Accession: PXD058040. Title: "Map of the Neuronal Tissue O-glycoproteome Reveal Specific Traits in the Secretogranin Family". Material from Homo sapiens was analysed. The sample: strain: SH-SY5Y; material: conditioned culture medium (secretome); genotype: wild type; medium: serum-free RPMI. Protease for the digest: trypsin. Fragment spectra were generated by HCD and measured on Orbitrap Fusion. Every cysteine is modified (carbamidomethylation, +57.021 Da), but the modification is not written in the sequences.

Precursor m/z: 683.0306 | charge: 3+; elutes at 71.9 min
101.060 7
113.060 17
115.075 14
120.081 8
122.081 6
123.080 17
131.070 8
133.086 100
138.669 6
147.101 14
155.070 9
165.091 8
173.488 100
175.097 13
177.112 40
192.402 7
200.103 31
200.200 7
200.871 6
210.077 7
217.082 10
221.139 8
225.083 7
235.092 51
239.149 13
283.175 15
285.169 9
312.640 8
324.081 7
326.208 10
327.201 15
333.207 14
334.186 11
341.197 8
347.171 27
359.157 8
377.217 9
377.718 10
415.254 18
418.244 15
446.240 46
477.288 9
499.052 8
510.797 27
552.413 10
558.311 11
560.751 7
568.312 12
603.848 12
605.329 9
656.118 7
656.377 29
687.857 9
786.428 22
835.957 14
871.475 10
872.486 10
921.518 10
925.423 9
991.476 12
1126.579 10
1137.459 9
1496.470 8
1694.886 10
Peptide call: AQFVPLPVSVSVEFAVAATD
Reliability: probable
Competing matches: none found
PTMs: none
Chemical formula: C95H147N21O29
Calculated monoisotopic mass: 2046.0674 Da
Mass error: +1.3 ppm
Organism: Bos taurus
Measured neutral mass: 2046.070 Da
Order not fixed by the main ion series: A1-Q2, P5-L6, P7-A18, T19-D20
Assignments:
  235.092 y2
  200.103 b2
  347.171 b3
  446.240 b4
  656.377 b6
  217.082 y2-H2O
  359.157 y4-H2O
  991.476 y10-H2O
  921.518 b9-H2O
  418.244 a4
  120.081 imm. F